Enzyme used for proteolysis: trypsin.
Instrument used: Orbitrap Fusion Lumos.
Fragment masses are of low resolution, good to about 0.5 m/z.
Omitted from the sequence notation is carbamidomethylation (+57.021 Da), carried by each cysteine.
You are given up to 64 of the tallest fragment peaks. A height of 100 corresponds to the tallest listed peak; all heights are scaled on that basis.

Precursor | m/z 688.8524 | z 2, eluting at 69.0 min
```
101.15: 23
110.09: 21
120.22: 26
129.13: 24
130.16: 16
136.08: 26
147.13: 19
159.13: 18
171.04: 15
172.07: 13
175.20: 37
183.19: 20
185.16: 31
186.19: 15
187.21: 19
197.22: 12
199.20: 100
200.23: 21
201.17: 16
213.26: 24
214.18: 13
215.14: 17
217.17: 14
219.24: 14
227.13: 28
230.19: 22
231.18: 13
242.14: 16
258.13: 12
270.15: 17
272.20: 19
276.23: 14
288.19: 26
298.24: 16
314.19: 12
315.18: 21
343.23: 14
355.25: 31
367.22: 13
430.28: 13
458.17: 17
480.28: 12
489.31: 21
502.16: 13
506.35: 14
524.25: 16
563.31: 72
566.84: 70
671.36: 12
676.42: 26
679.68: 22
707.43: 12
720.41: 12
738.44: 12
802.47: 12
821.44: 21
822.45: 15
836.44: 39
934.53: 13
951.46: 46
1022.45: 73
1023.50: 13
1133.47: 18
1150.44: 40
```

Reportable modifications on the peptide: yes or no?
Yes (dioxidation on W9).

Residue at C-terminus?
R, that is, arginine.

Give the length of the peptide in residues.
The peptide is 11 residues long.

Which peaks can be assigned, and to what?
* 175.20 = y1
* 288.19 = y2
* 506.35 = y3
* 563.31 = y4
* 676.42 = y5
* 836.44 = y6
* 951.46 = y7
* 1022.45 = y8
* 1150.44 = y9
* 227.13 = b2
* 355.25 = b3
* 270.15 = y2-H2O
* 489.31 = y3-NH3
* 566.84 = y9-H2O^2
* 524.25 = b5-NH3
* 199.20 = a2
* 1023.50 = y8 iso1

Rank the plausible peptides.
LIQADCLGW(+31.99)LR 90%

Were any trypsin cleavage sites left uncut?
It has none.

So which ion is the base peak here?
At m/z 199.20: a2, corresponding to the first 2 residues (LI), charge 1+, minus CO.

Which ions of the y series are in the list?
y1, y2, y3, y4, y5, y6, y7, y8 and y9.

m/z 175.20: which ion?
Peak m/z 175.20 -> y1: the last residue (R), charge 1+.